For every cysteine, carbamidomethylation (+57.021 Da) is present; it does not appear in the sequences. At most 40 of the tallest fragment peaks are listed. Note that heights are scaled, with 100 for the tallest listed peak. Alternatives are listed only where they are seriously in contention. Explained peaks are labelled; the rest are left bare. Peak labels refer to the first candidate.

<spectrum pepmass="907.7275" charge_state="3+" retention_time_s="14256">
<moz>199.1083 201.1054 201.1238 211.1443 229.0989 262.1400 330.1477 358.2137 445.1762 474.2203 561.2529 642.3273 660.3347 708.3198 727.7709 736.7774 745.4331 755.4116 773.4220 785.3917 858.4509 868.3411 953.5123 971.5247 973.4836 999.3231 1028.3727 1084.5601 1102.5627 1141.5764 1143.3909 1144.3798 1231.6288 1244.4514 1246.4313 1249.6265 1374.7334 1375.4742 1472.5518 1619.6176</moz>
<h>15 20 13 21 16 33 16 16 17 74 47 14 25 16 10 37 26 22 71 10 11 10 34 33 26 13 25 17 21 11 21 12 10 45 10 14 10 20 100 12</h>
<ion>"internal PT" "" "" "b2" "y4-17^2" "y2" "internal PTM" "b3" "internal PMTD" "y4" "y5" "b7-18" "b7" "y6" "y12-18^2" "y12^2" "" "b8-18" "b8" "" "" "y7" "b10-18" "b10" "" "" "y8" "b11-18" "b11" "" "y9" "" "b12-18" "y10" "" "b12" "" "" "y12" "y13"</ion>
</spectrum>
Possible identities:
1. PLFSASGLPTMFPMTDCCFSPDDK - firm, 99%
Formula: C119H177N27O38S4
Intensity explained: 81%
Protein match: WD repeat-containing protein 70 (WDR70, Q9NW82)
Residues: 413-436
Species: Homo sapiens
Measured neutral mass: 2720.161 Da
Order taken from the database: P1-L2, S4-G7, P9-T10, P13-M14, P21-D22, D23-K24

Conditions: Taxon: Homo sapiens. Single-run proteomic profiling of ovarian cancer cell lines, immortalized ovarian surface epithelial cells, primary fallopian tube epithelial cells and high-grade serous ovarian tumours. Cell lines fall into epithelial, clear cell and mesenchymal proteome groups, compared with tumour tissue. Experimental condition: material: high-grade serous ovarian tumour tissue; clinical group: high-grade serous ovarian cancer. The proteins underwent trypsin digestion. The peptide ions were fragmented by HCD.